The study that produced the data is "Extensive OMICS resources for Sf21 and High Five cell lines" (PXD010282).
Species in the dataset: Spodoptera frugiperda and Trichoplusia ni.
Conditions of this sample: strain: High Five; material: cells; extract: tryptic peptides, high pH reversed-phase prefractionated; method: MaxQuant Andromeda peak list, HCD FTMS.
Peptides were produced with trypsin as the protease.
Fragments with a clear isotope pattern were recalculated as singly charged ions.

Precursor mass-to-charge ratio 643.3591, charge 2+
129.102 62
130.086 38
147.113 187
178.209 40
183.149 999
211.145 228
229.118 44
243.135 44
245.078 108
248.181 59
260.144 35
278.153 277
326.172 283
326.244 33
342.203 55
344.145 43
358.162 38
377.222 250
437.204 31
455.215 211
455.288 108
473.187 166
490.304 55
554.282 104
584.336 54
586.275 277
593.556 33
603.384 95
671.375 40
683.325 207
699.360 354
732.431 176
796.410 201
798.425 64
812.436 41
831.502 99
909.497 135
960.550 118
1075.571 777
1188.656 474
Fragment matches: 129.102 is y1-H2O, 130.086 is y1-NH3, 147.113 is y1, 183.149 is a2, 211.145 is b2, 229.118 is internal-ID, 243.135 is internal-EL, 245.078 is internal-DE, 260.144 is y2-H2O, 278.153 is y2, 326.172 is b3, 326.244 is internal-LLV, 342.203 is internal-VEL, 344.145 is internal-DEV, 358.162 is internal-IDE, 377.222 is y3, 437.204 is b4-H2O, 455.215 is b4, 455.288 is internal-VELL, 473.187 is internal-DEVE, 490.304 is y4, 554.282 is b5, 603.384 is y5, 683.325 is b6, 732.431 is y6, 796.410 is b7, 831.502 is y7, 909.497 is b8, 960.550 is y8, 1075.571 is y9, 1188.656 is y10
Peptide: PIDEVELLVMK
Estimated probability: 99%
Modifications: none | Theoretical neutral mass: 1284.6999 Da | Explained intensity: 86% | Cleavages seen: 10 of 10 | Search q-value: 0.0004 | Source protein: 26S proteasome non-ATPase regulatory subunit 13 (LOC118280467, A0A2H1VPB4) | Taxon: Spodoptera frugiperda | Measured neutral mass: 1284.704 Da | Specificity: one end was not made by the enzyme